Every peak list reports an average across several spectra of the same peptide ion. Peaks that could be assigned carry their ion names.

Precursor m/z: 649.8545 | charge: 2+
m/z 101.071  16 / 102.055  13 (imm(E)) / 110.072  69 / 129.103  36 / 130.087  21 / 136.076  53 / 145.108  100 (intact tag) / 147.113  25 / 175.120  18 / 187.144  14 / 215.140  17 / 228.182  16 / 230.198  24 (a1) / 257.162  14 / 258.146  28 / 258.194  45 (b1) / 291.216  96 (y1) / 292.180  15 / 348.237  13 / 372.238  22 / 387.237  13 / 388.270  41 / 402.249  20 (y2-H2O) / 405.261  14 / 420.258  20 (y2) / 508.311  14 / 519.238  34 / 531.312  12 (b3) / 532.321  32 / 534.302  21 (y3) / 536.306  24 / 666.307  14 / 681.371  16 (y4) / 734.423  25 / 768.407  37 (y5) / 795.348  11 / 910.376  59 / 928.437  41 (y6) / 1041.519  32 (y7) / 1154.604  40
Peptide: (+144.10)-LLC(+57.02)SFNEK(+144.10)
Confidence: almost certain, 99%
Other candidates: nothing close
PTMs: an iTRAQ 4-plex tag on the N-terminus, carbamidomethylation on C3 and an iTRAQ 4-plex tag on K8 | Monoisotopic mass: 1297.6944 Da | Share of listed intensity explained: 41%

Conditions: Species of origin: Plasmodium falciparum. For these spectra the fragmentation method was HCD.